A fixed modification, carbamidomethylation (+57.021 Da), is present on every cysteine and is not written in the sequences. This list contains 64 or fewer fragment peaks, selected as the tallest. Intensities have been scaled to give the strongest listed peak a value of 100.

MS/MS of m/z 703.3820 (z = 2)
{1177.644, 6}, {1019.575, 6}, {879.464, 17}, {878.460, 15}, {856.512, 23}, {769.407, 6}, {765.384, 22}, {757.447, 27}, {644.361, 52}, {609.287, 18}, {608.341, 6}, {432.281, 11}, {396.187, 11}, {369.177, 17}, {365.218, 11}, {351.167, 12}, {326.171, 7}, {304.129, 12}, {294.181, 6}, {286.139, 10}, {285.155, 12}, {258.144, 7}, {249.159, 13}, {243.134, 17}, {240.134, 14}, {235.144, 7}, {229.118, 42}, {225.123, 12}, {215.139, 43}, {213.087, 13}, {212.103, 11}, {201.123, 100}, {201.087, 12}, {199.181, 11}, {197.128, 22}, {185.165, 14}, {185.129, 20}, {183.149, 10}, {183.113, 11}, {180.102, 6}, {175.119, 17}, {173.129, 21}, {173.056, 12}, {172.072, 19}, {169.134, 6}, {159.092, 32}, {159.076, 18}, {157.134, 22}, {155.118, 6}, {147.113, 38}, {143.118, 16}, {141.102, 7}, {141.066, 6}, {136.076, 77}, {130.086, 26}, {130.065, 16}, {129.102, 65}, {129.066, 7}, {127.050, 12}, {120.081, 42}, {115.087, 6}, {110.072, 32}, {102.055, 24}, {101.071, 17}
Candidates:
* DIGTYVLPDATLK (99%)
Mods: none
Chemical formula: C64H104N14O21
Monoisotopic mass: 1404.7500 Da
Explained intensity: 42%
Bonds covered: 8 of 12
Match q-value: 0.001
Source protein: Cytidylate kinase (cmk, A3DDB8)
Residues: 133-145
Protein's organism: Acetivibrio thermocellus
Measured neutral mass: 1404.749 Da
Ions assigned:
m/z 147.11: y1
m/z 432.28: y4
m/z 644.36: y6
m/z 757.45: y7
m/z 856.51: y8
m/z 1019.58: y9
m/z 1177.64: y11
m/z 229.12: b2
m/z 286.14: b3
m/z 129.10: y1-H2O
m/z 130.09: y1-NH3
m/z 369.18: b4-H2O
m/z 201.12: a2
m/z 258.14: a3
m/z 326.17: internal LPD
m/z 136.08: immonium Y

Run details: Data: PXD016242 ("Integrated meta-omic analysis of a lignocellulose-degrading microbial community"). Conditions of this sample: organism: SEM1b microbial consortium (Ruminiclostridium thermocellum, Coprothermobacter proteolyticus, Methanothermobacter thermautotrophicus and others); material: cells from culture; medium: spruce cellulose medium; time: 13 h. Protease used: trypsin. How were the spectra acquired? On Q Exactive, using HCD.